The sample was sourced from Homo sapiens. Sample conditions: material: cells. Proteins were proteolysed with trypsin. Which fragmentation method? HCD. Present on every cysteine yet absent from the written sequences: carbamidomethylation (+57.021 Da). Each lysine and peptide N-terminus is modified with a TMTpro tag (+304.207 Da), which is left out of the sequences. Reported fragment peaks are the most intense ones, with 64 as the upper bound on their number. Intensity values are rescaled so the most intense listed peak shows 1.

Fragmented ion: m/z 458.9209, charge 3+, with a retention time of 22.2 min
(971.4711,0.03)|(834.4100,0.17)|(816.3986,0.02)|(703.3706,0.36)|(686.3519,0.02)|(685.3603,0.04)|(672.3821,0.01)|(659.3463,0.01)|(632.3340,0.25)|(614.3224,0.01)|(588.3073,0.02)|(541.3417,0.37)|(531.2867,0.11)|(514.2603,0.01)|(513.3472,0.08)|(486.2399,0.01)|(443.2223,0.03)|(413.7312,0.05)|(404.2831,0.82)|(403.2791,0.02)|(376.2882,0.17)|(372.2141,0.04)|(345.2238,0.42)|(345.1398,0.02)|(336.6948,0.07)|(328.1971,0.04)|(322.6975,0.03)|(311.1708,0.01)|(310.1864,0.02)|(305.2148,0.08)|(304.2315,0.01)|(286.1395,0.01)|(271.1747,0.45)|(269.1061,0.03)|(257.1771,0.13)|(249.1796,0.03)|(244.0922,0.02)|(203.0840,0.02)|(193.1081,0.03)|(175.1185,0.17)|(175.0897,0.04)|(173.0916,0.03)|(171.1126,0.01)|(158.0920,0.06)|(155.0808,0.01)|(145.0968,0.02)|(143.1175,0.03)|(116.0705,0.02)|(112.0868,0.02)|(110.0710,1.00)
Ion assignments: {"y1": 175.1185, "y3": 345.2238, "y5": 531.2867, "y6": 632.3340, "y7": 703.3706, "y8": 834.4100, "y9": 971.4711, "y9^2": 486.2399, "b1": 404.2831, "b2": 541.3417, "b2^2": 271.1747, "b3": 672.3821, "b3^2": 336.6948, "b4^2": 372.2141, "y1-17": 158.0920, "y3-17": 328.1971, "y4-17": 443.2223, "y5-17": 514.2603, "y6-18": 614.3224, "y7-18": 685.3603, "y7-17": 686.3519, "y8-18": 816.3986, "b5-18^2": 413.7312, "a1": 376.2882, "a2": 513.3472, "int(GL-28)": 143.1175, "int(AT-28)": 145.0968, "int(AT-18)": 155.0808, "int(GL)": 171.1126, "int(AT)": 173.0916, "int(MA-28)": 175.0897, "int(MA)": 203.0840, "int(ADG)": 244.0922, "int(HM)": 269.1061, "int(DGL)": 286.1395, "int(TADG)": 345.1398, "H immonium": 110.0710, "R-17 immonium": 112.0868, "whole tag": 305.2148}
Matches:
1) VHMATADGLR (confident)
PTMs: only the fixed ones; Calculated monoisotopic mass: 1373.7410 Da; Precursor error: -0.1 ppm; Matched intensity: 94%; Protein match: Neutral alpha-glucosidase AB (GANAB, Q14697); Protein positions: 579-588; Order taken from the database: A6-D7, G8-L9